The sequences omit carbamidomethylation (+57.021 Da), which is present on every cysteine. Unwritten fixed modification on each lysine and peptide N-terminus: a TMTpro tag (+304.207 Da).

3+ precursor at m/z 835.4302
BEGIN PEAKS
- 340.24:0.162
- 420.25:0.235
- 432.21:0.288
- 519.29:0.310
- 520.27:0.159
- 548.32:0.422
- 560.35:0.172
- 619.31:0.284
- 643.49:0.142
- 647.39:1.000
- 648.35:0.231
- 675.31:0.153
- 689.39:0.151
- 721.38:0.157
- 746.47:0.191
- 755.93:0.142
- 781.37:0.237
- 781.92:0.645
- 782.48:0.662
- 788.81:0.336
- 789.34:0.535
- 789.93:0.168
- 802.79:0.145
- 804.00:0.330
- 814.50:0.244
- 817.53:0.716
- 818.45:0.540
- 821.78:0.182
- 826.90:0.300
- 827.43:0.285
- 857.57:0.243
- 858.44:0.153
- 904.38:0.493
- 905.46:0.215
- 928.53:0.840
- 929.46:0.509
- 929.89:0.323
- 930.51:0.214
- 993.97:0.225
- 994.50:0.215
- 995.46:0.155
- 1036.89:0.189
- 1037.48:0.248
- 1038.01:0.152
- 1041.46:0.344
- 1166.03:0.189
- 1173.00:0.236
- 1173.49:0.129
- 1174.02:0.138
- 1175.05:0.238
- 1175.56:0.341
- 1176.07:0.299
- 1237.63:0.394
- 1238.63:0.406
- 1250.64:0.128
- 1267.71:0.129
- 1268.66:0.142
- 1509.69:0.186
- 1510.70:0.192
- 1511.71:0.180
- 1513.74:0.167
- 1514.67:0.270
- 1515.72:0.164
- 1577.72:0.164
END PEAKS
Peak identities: y3 432.21; y6 746.47; y8 904.38; y9 1041.46; y11 1237.63; y11 2+ 619.31; y14 2+ 789.34; y17 2+ 929.89; b3 548.32; b4 647.39; b6 857.57; b7 928.53; b10 1267.71; b18 2+ 1037.48; b20 2+ 1166.03; b10-NH3 1250.64; b4 M+1 648.35; b6 M+1 858.44; y8 M+1 905.46
Likeliest peptide: EGGVPLAPNQPVHGTQADQER
Posterior probability: 99%
Next best: none
PTMs: only the fixed ones
Molecular formula: C100[13C]7H171N31[15N]2O36
Calculated monoisotopic mass: 2503.2740 Da
Mass error: -2.1 ppm
Matched intensity: 37%
Cleavages seen: 10 of 20
Protein's organism: Homo sapiens
Measured neutral mass: 2503.269 Da
Stretches of unproven order: E1-G3, P5-L6, P8-Q10, P11-V12, G14-T15, Q16-D18, Q19-E20

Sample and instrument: Sample source (organism): Homo sapiens. The sample: strain: Ramos; material: cells; extract: streptavidin enrichment of probe-labelled proteins (protein-directed ABPP); method: TMT multiplex, MS3, Orbitrap; multiplexed conditions: DMSO or competitors FWG-1A, FWG-1B, FWG-2A, FWG-2B (50 µM, 3 h) followed by alkyne probes FWG-3A, FWG-3B, FWG-4A, FWG-4B (10 µM, 1 h); fraction: 04. Proteins were digested with trypsin. How were the ions fragmented? By CID. MS2 resolution: low (0.5 m/z tolerance).